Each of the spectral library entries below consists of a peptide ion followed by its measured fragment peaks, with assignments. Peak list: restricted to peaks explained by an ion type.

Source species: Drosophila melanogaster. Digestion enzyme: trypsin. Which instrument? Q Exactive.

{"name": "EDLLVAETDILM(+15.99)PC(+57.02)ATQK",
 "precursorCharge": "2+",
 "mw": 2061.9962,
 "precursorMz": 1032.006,
 "ions": {"130.086": [0.038, "y1-NH3"], "147.112": [0.053, "y1"], "171.113": [0.027, "internal VA"], "227.176": [0.074, "internal LL"], "229.118": [0.051, "internal DL"], "245.077": [0.199, "b2"], "284.196": [0.200, "internal LVA"], "340.149": [0.076, "b3-H2O"], "342.200": [0.081, "internal DLL"], "358.160": [0.496, "b3"], "376.219": [0.081, "y3"], "397.281": [0.030, "internal LLVA"], "441.269": [0.065, "internal DLLV"], "443.249": [0.058, "a4"], "447.254": [0.045, "y4"], "453.233": [0.081, "b4-H2O"], "471.244": [0.244, "b4"], "552.299": [0.045, "b5-H2O"], "558.236": [0.033, "internal PC(+57.02)ATQ"], "570.318": [0.119, "b5"], "641.347": [0.064, "b6"], "686.326": [0.044, "y6-H2O"], "704.338": [1.000, "y6"], "770.388": [0.032, "b7"], "787.378": [0.124, "y7-CH4SO"], "851.375": [0.258, "y7"], "900.459": [0.054, "y8-CH4SO"], "964.455": [0.172, "y8"], "986.463": [0.051, "b9"], "1077.533": [0.055, "y9"], "1128.571": [0.038, "y10-CH4SO"], "1192.562": [0.115, "y10"], "1229.616": [0.063, "y11-CH4SO"], "1293.619": [0.124, "y11"], "1359.654": [0.051, "b12"], "1422.632": [0.126, "y12"], "1493.700": [0.189, "y13"], "1592.747": [0.032, "y14"]}}
ID confidence: high

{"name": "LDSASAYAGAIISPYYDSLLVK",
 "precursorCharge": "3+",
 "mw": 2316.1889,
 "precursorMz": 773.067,
 "ions": {"129.102": [0.055, "y1-H2O"], "130.087": [0.040, "y1-NH3"], "136.076": [0.163, "imm Y"], "147.113": [0.072, "y1"], "185.092": [0.023, "internal SP"], "201.123": [0.124, "a2"], "229.118": [0.135, "b2"], "233.129": [0.121, "internal PY-CO"], "246.181": [0.032, "y2"], "261.123": [0.081, "internal PY"], "298.141": [0.035, "b3-H2O"], "314.206": [0.020, "internal IIS"], "316.150": [0.021, "b3"], "359.263": [0.020, "y3"], "539.214": [0.061, "internal PYYD"], "559.381": [0.060, "y5"], "592.810": [0.086, "y10^2"], "674.406": [0.070, "y6"], "708.325": [0.032, "b7"], "818.375": [0.021, "b9-H2O"], "836.376": [0.054, "b9"], "837.475": [0.160, "y7"], "889.401": [0.148, "b10-H2O"], "907.413": [0.260, "b10"], "1000.534": [0.167, "y8"], "1020.494": [0.120, "b11"], "1097.583": [1.000, "y9"], "1184.627": [0.461, "y10"], "1297.692": [0.140, "y11"]}}
ID confidence: high

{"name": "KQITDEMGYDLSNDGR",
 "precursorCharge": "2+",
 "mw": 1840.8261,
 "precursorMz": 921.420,
 "ions": {"232.140": [1.000, "y2"], "239.149": [0.201, "b2-H2O"], "240.134": [0.357, "b2-NH3"], "257.160": [0.204, "b2"], "342.250": [0.096, "a3"], "370.244": [0.458, "b3"], "548.241": [0.261, "y5"], "586.317": [0.176, "b5"], "661.324": [0.630, "y6"], "776.351": [0.251, "y7"], "912.911": [0.192, "precursor-NH3^2"], "996.435": [0.804, "y9"], "1127.474": [0.608, "y10"], "1256.519": [0.393, "y11"], "1371.535": [0.273, "y12"]}}
ID confidence: high